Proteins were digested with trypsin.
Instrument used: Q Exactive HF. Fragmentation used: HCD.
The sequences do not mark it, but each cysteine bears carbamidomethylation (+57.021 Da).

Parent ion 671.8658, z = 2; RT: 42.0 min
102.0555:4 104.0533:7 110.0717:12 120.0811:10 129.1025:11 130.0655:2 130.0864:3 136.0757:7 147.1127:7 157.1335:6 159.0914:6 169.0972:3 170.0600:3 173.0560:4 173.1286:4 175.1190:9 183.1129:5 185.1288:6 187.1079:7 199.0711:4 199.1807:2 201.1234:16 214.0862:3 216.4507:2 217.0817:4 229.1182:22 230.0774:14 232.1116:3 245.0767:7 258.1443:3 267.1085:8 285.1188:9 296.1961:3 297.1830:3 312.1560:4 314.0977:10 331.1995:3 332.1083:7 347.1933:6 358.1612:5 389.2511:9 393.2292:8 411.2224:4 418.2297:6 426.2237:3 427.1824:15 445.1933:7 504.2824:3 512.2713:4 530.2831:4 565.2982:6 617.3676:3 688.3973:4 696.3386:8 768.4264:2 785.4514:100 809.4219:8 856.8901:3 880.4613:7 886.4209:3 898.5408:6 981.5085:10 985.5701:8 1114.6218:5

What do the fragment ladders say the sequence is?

The precursor's neutral mass is 1341.717 Da, given m/z 671.8658 and charge 2+.

y series, C-terminal residue first, counted from water plus a proton (19.018):
y1 175.1190: +156.1012 = R
y3 389.2511: +214.1321 = tentatively L/I + T, order unknown
y4 504.2824: +115.0313 = D
y5 617.3676: +113.0852 = L/I
y6 688.3973: +71.0297 = A
y7 785.4514: +97.0541 = P
y8 898.5408: +113.0894 = L/I
y9 985.5701: +87.0293 = S
y10 1114.6218: +129.0517 = E
Whole peptide (MH+) minus the last y ion: 228.10 = tentatively D + L/I, or E + V, or M + P, or N + N, order unknown

b-ion series, N-terminus onward, starting at 1.007 (a proton):
b2 229.1182: +228.1109 = tentatively D + L/I, or E + V, or M + P, order unknown
b3 358.1612: +129.0430 = E
b4 445.1933: +87.0321 = S

That gives [228.1109 Da]ESLPALD[214.1321 Da]R; these steps do not settle the rest. L stands for leucine or isoleucine, which have the same mass.

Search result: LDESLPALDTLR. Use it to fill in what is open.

228.1109 Da is LD, whose residues add up to 228.111.
214.1321 Da is TL, whose residues add up to 214.132.
Total: 1341.714 Da calculated, 1341.717 Da from the precursor.

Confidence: 0.99
Ions assigned:
* 785.4514 = y7
* 229.1182 = b2
* 201.1234 = a2
* 427.1824 = b4-H2O
* 314.0977 = int. DES-H2O
* 175.1190 = y1
* 389.2511 = y3
* 985.5701 = y9
* 393.2292 = y7++
* 332.1083 = int. DES
* 445.1933 = b4
* 245.0767 = int. DE
* 185.1288 = int. AL
* 898.5408 = y8
* 157.1335 = int. AL-CO
* 358.1612 = b3
* 1114.6218 = y10
* 102.0555 = imm E
* 199.0711 = int. ES-H2O
* 217.0817 = int. ES
* 688.3973 = y6
* 504.2824 = y4
* 617.3676 = y5
* 169.0972 = int. PA
* 768.4264 = y7-NH3
Another precursor seems to contribute: GDGMTALMFAAEK [z=2] - y1 147.1127, b2 173.0560, b3 230.0774, y3 347.1933, y4 418.2297, y5 565.2982, y6 696.3386, y7 809.4219, y8 880.4613, y9 981.5085